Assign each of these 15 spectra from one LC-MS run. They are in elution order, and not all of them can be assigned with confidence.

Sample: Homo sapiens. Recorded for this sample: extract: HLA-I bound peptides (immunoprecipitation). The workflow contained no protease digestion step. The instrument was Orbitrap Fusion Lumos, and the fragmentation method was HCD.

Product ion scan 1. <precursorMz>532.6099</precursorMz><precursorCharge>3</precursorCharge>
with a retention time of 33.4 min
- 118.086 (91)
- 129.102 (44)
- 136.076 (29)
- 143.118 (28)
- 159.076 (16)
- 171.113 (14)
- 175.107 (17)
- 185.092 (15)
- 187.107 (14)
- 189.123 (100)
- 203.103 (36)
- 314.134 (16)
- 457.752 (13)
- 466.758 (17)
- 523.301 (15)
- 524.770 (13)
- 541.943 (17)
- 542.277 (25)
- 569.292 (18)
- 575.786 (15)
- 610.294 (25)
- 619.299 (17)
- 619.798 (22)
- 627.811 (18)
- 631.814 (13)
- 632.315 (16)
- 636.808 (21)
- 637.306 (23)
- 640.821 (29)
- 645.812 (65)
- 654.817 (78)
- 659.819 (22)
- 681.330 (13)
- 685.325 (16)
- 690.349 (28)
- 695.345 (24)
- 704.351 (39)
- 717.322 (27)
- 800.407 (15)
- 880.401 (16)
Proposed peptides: {"TTEKTSKDTSASAVAV": "probable, 90%"}
Annotated peaks:
y1: 118.09
y2: 189.12
b2: 203.10
b11++: 575.79
b12++: 619.30
b13++: 654.82
b14++: 704.35
y2-H2O: 171.11
b2-H2O: 185.09
b3-H2O: 314.13
b12-H2O++: 610.29
b13-H2O++: 645.81
b14-H2O++: 695.35
a2: 175.11
internal SA: 159.08
b12++ 13C: 619.80

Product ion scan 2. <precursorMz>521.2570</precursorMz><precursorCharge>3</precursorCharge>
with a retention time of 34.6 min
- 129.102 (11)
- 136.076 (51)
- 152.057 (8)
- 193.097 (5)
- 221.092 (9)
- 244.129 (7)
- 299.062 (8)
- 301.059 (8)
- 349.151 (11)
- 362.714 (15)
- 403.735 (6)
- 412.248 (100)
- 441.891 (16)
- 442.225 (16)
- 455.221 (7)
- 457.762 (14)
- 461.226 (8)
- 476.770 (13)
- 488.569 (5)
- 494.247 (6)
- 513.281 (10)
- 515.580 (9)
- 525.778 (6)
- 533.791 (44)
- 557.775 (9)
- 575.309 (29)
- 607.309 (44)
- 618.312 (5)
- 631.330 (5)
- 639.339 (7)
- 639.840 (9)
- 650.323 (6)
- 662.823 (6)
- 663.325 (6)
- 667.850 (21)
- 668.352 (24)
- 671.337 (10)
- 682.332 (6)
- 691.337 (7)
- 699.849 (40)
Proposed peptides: {"YGQM(+15.99)NEPPGARARV": "probable, 90%"}
Annotated peaks:
y8++: 412.25
y9++: 476.77
y10++: 533.79
y11++: 607.31
y12++: 671.34
y13++: 699.85
b2: 221.09
b3: 349.15
y8-NH3++: 403.74
y11-CH4SO++: 575.31
y12-CH4SO++: 639.34
y12-NH3++: 662.82
y13-CH4SO++: 667.85
y13-NH3++: 691.34
a2: 193.10
p-NH3+++: 515.58
imm Y: 136.08
y12-CH4SO++ 13C: 639.84
y12-NH3++ 13C: 663.33
y13-CH4SO++ 13C: 668.35

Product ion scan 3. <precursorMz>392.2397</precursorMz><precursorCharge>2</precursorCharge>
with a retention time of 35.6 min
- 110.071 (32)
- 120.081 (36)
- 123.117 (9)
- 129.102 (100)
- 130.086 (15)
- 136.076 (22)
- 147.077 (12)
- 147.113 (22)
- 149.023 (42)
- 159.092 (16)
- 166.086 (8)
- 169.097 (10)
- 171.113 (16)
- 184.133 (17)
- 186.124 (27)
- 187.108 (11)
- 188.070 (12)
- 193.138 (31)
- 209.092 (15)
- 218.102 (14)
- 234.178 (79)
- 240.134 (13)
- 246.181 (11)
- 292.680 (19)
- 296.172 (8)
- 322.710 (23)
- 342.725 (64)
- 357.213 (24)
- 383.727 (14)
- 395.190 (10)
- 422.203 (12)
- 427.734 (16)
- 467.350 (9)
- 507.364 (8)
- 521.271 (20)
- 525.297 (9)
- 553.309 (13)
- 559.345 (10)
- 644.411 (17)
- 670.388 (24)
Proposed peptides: {"IGAGKPAAV": "probable, 90%"}
Annotated peaks:
y4: 357.21
y8: 670.39
b2: 171.11
y6-NH3: 525.30
p-NH3++: 383.73

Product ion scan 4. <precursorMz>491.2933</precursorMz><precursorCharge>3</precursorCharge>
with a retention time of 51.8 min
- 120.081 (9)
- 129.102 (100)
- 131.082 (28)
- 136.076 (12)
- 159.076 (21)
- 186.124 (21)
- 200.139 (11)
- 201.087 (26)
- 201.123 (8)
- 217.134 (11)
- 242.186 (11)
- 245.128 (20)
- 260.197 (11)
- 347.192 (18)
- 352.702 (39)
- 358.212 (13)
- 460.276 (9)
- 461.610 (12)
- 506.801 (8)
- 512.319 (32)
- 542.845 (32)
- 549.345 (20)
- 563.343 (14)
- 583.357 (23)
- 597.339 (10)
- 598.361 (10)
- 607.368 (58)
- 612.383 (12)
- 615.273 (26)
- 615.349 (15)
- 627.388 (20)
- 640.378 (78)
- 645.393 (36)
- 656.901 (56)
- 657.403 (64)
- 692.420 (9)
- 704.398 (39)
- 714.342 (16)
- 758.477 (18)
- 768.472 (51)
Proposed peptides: {"RLLEAGKPFIKEA": "confident, 99%"}
Annotated peaks:
y3: 347.19
y4: 460.28
y6: 704.40
y6++: 352.70
b4: 512.32
b5: 583.36
b6: 640.38
b7: 768.47
b9++: 506.80
b10++: 563.34
b11++: 627.39
y2-H2O: 201.09
a6: 612.38
internal PFI: 358.21
internal PFIKE: 615.35
imm F: 120.08

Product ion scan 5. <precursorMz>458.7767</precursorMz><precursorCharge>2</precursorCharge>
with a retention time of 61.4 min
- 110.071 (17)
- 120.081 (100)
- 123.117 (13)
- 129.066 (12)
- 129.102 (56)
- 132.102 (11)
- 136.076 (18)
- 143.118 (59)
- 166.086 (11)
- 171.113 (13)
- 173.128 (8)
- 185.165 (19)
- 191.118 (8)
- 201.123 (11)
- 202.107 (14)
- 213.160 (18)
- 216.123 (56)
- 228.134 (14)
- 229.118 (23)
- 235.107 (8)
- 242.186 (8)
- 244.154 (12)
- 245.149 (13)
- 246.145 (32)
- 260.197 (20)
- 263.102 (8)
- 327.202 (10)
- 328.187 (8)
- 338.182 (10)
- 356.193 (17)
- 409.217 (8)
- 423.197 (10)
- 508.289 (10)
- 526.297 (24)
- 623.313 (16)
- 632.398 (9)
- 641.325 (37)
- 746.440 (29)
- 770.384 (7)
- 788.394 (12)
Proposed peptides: {"GLNSTALKI": "confident, 99%"}
Annotated peaks:
y1: 132.10
y2: 260.20
y6: 632.40
y7: 746.44
b2: 171.11
y2-H2O: 242.19
a2: 143.12

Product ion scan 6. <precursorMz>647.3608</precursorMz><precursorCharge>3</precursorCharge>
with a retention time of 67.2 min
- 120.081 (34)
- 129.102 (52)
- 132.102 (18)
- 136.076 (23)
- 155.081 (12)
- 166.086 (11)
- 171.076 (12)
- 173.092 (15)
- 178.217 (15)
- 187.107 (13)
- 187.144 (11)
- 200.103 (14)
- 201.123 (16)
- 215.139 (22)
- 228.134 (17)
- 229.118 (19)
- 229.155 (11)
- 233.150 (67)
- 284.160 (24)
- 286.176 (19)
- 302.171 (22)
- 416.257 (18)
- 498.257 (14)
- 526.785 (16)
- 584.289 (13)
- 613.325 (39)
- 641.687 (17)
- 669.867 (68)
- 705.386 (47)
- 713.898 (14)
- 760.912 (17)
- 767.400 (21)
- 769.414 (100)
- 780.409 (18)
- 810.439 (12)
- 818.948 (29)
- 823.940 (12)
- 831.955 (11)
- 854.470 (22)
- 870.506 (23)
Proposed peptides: {"KQSKPVTTPEEIAQVATI": "probable, 90%"}
Annotated peaks:
y1: 132.10
y2: 233.15
b8: 870.51
b11++: 613.33
b12++: 669.87
b13++: 705.39
b14++: 769.41
b15++: 818.95
b16++: 854.47
y2-H2O: 215.14
y3-H2O: 286.18
b2-H2O++: 120.08
b4-NH3++: 228.13
b15-NH3++: 810.44
p-NH3+++: 641.69
internal AT-H2O: 155.08
internal AT: 173.09
internal AQ: 200.10
internal VT: 201.12
internal VTT-H2O: 284.16
internal VTT: 302.17

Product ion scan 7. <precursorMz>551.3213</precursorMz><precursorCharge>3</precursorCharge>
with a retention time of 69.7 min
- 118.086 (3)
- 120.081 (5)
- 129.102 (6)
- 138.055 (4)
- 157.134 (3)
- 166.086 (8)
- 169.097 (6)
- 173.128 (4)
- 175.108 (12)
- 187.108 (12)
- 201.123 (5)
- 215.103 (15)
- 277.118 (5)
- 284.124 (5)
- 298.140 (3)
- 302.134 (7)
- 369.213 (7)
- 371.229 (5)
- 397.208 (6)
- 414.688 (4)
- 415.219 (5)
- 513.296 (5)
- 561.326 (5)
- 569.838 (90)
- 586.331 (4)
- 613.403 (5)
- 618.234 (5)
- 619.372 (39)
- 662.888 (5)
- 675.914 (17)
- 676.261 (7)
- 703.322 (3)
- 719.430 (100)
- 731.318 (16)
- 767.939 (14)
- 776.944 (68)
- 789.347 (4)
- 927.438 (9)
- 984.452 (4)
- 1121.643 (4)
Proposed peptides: {"VDSLVPIGRGQRELI": "probable, 90%"}
Annotated peaks:
y10++: 569.84
y11++: 619.37
y12++: 675.91
y13++: 719.43
y14++: 776.94
b2: 215.10
b3: 302.13
b4: 415.22
y10-NH3: 1121.64
y10-NH3++: 561.33
y14-H2O++: 767.94
b3-H2O: 284.12
b4-H2O: 397.21
a2: 187.11
internal SL-CO: 173.13
internal SL: 201.12
Probable co-eluting peptide: AM(+15.99)FDHIPVGV [z=2] - y1 118.09, y2 175.11, y4 371.23, b5 618.23, b6 731.32, b8 927.44

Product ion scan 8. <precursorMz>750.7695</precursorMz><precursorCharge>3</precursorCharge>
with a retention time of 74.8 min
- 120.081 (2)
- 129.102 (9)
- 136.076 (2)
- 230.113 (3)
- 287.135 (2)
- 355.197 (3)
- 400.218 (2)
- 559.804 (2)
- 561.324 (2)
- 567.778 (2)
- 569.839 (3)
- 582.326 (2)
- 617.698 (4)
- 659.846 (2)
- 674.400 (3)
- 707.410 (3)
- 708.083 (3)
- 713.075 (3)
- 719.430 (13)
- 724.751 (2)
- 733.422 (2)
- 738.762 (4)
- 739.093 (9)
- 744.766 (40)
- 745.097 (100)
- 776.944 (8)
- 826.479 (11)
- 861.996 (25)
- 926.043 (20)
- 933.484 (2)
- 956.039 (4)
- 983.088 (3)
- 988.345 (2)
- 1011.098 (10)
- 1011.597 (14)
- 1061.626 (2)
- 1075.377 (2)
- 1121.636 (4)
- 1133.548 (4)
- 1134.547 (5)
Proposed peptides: {"QTGIKAVDSLVPIGRGQRELI": "probable, 90%"}
Annotated peaks:
y10++: 569.84
y13++: 719.43
y14++: 776.94
y15++: 826.48
y16++: 862.00
y17++: 926.04
y19++: 1011.10
y19+++: 674.40
y20++: 1061.63
y20+++: 708.08
b2: 230.11
b3: 287.14
b4: 400.22
y10-NH3: 1121.64
y10-NH3++: 561.32
b6-NH3: 582.33
p-H2O+++: 744.77
p-NH3+++: 745.10
y19++ 13C: 1011.60

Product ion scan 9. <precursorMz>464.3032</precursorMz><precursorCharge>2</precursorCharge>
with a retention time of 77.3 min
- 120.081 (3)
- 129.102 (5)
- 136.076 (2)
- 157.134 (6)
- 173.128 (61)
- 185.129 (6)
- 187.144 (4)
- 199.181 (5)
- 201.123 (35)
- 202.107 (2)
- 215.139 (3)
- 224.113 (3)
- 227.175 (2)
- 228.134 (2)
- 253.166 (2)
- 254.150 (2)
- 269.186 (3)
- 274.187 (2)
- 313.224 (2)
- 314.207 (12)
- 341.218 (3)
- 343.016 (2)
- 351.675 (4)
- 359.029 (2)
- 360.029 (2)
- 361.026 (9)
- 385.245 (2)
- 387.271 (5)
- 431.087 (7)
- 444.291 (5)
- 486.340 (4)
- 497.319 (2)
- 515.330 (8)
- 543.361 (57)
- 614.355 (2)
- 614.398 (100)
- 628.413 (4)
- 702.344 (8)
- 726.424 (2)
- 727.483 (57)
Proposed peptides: {"SLIAGVIRV": "confident, 99%"}
Annotated peaks:
y2: 274.19
y3: 387.27
y4: 486.34
y5: 543.36
y6: 614.40
y7: 727.48
b2: 201.12
b3: 314.21
b4: 385.25
a2: 173.13
internal IA-CO: 157.13
internal IA: 185.13
internal LI-CO: 199.18
internal LI: 227.18
internal AGV: 228.13
internal IAGV: 341.22

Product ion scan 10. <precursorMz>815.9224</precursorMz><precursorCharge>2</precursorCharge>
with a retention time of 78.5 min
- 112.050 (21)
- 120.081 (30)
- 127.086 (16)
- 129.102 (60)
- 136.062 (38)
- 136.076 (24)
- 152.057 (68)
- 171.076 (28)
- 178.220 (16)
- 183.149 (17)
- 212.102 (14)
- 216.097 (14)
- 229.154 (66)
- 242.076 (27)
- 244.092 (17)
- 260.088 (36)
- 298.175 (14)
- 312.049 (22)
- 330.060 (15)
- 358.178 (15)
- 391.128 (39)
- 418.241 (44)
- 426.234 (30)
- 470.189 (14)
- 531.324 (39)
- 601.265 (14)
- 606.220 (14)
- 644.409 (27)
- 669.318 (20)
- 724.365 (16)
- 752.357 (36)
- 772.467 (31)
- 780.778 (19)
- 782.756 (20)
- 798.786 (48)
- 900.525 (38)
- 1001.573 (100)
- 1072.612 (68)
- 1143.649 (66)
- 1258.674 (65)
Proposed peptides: {"GSDLDAATQQLLSRGV": "confident, 99%"}
Annotated peaks:
y4: 418.24
y5: 531.32
y6: 644.41
y7: 772.47
y8: 900.53
y9: 1001.57
y10: 1072.61
y11: 1143.65
y12: 1258.67
b3: 260.09
b3-H2O: 242.08
b5-H2O: 470.19

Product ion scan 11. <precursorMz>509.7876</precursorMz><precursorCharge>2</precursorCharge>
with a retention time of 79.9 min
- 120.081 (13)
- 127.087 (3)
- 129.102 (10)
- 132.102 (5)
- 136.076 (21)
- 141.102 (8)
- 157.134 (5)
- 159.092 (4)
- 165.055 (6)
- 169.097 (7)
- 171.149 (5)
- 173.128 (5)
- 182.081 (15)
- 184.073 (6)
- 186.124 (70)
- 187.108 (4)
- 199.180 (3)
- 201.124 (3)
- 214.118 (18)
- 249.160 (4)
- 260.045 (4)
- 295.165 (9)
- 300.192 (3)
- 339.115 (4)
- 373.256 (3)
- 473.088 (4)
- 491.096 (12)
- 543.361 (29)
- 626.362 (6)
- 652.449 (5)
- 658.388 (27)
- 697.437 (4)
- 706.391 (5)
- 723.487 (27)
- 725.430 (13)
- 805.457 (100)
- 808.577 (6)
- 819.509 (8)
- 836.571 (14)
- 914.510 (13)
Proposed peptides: {"NVFDGLVRV": "confident, 99%"}
Annotated peaks:
y3: 373.26
y5: 543.36
y6: 658.39
y7: 805.46
b2: 214.12
a2: 186.12
imm F: 120.08
Probable co-eluting peptide: VVARLLALY [z=2] - y1 182.08, y2 295.17, b6 652.45, b7 723.49, y7 819.51, b8 836.57

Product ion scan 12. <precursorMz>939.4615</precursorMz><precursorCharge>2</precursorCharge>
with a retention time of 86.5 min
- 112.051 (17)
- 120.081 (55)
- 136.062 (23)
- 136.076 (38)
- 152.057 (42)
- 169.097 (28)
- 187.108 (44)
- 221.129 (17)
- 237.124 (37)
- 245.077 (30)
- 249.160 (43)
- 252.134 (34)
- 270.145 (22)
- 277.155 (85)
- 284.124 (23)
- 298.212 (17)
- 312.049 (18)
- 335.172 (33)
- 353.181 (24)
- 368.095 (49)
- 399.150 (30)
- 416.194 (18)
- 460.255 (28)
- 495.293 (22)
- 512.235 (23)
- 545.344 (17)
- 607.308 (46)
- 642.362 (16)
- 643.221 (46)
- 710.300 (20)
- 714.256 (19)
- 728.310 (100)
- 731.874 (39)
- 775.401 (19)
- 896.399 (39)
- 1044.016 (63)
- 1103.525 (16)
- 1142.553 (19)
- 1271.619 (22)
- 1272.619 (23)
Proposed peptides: {"IYVPADDLTDPAPATTFA": "possible, 60%"}
Annotated peaks:
y2: 237.12
y6: 607.31
y8: 775.40
b2: 277.16
b10: 1103.53
b12: 1271.62
a2: 249.16
internal PAT-H2O: 252.13
internal PAT: 270.15
internal PAD: 284.12
internal PADD: 399.15
internal PADDL: 512.24
imm F: 120.08
imm Y: 136.08
b12 13C: 1272.62

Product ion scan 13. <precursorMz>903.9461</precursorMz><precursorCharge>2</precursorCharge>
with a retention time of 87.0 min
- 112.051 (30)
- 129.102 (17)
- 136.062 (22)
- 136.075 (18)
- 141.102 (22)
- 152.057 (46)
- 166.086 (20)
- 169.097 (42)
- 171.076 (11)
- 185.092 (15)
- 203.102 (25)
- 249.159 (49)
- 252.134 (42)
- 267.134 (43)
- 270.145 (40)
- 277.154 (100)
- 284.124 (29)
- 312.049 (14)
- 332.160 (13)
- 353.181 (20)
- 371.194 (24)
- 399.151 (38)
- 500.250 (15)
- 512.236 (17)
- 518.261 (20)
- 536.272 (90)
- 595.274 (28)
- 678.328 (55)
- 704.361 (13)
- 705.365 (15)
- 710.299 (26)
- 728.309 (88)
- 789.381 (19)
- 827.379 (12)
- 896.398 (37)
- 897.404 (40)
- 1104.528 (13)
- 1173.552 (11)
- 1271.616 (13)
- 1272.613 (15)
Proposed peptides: {"IYVPADDLTDPAPATTF": "probable, 90%"}
Annotated peaks:
y1: 166.09
y2: 267.13
y5: 536.27
y7: 704.36
b2: 277.15
b12: 1271.62
y5-H2O: 518.26
a2: 249.16
internal PAT-H2O: 252.13
internal PAT: 270.15
internal PAD: 284.12
internal PATT: 371.19
internal PADD: 399.15
internal PADDL: 512.24
imm Y: 136.08
b12 13C: 1272.61

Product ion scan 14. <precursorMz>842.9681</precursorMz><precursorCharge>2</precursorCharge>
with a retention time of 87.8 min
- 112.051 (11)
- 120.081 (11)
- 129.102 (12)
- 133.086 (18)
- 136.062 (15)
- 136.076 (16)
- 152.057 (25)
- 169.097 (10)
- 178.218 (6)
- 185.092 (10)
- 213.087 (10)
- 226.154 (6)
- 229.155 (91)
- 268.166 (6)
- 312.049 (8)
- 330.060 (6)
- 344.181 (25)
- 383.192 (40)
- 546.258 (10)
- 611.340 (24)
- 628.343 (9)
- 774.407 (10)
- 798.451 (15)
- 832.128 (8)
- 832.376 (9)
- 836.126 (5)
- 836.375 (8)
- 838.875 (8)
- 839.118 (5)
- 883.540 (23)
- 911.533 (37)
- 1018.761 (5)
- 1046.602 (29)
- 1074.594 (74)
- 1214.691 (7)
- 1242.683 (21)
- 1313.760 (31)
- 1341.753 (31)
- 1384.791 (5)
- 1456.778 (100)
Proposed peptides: {"SRAIAELGIYPAVDPL": "probable, 90%"}
Annotated peaks:
y2: 229.16
y3: 344.18
y6: 611.34
y7: 774.41
b6: 628.34
b8: 798.45
b9: 911.53
b10: 1074.59
b12: 1242.68
b13: 1341.75
b14: 1456.78
a9: 883.54
a10: 1046.60
a12: 1214.69
a13: 1313.76
internal PA: 169.10
internal DP-CO: 185.09
internal DP: 213.09
internal PAV: 268.17
internal PAVD: 383.19
imm Y: 136.08

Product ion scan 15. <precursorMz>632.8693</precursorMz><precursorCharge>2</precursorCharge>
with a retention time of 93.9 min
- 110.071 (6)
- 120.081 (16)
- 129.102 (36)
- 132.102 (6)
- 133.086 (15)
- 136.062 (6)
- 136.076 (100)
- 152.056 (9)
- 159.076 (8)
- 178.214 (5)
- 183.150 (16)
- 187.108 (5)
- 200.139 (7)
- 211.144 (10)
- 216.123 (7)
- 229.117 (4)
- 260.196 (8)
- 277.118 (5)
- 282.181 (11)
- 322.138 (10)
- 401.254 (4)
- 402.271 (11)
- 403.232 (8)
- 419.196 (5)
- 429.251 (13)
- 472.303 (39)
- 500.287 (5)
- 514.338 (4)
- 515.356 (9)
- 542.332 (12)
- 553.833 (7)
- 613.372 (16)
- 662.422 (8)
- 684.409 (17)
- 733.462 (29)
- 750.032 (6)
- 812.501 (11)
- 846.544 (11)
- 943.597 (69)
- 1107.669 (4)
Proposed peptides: {"TGYPLAFIAAKI": "confident, 99%"}
Annotated peaks:
y1: 132.10
y2: 260.20
y4: 402.27
y5: 515.36
y6: 662.42
y7: 733.46
y8: 846.54
y9: 943.60
y9++: 472.30
y10++: 553.83
b2: 159.08
b3: 322.14
b4: 419.20
internal PL-CO: 183.15
internal AK: 200.14
internal PL: 211.14
internal PLA: 282.18
internal AFIA: 403.23
internal PLAF: 429.25
internal PLAFI: 542.33
internal PLAFIA: 613.37
imm F: 120.08
imm Y: 136.08